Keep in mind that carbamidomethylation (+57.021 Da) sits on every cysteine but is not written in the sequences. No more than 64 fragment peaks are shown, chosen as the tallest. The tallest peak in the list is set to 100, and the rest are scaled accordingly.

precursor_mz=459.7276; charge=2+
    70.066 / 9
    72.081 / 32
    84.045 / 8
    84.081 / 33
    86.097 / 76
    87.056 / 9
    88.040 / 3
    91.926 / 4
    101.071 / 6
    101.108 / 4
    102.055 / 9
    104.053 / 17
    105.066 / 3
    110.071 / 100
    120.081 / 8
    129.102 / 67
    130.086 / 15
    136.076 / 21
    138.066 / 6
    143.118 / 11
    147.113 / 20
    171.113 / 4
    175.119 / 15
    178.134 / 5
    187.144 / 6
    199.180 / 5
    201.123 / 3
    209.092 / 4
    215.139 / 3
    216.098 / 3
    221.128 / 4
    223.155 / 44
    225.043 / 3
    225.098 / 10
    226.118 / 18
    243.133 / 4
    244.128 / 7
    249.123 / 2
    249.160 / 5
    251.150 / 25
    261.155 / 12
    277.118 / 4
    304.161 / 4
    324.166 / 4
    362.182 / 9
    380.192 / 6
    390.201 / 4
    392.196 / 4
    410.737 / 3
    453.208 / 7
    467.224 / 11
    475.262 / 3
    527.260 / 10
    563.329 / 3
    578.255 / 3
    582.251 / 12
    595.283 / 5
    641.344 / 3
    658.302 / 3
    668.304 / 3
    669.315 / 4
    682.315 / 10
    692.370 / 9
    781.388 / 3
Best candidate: HIEFMNK (prob. 99%)
Calculated mass: 917.4429 Da
Precursor error: -2.5 ppm
Protein: Probable transcriptional regulatory protein Cthe_2075 (Cthe_2075, A3DH53)
Protein's organism: Acetivibrio thermocellus
Measured neutral mass: 917.441 Da
Explained peaks:
| m/z | ion |
|---|---|
| 84.045 | Imm-E-H2O |
| 84.081 | Imm-K-NH3 |
| 86.097 | Imm-L/I |
| 87.056 | Imm-N |
| 101.108 | Imm-K |
| 102.055 | Imm-E |
| 104.053 | Imm-M |
| 110.071 | Imm-H |
| 120.081 | Imm-F |
| 129.102 | y(1)-H2O |
| 130.086 | y(1)-NH3 |
| 147.113 | y(1) |
| 215.139 | int IE-CO |
| 223.155 | a(2) |
| 243.133 | int IE |
| 244.128 | y(2)-NH3 |
| 249.123 | int EF-CO |
| 251.150 | b(2) |
| 261.155 | y(2) |
| 277.118 | int EF |
| 362.182 | b(3)-H2O |
| 380.192 | b(3) |
| 390.201 | int IEF |
| 392.196 | y(3) |
| 527.260 | b(4) |
| 658.302 | b(5) |
| 668.304 | y(5) |
| 781.388 | y(6) |

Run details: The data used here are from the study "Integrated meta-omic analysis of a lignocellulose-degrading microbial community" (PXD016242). Sample details: organism: SEM1b microbial consortium (Ruminiclostridium thermocellum, Coprothermobacter proteolyticus, Methanothermobacter thermautotrophicus and others); material: cells from culture; medium: spruce cellulose medium; time: 13 h. Peptides were produced with trypsin as the protease. Note that the data were acquired on Q Exactive with HCD fragmentation.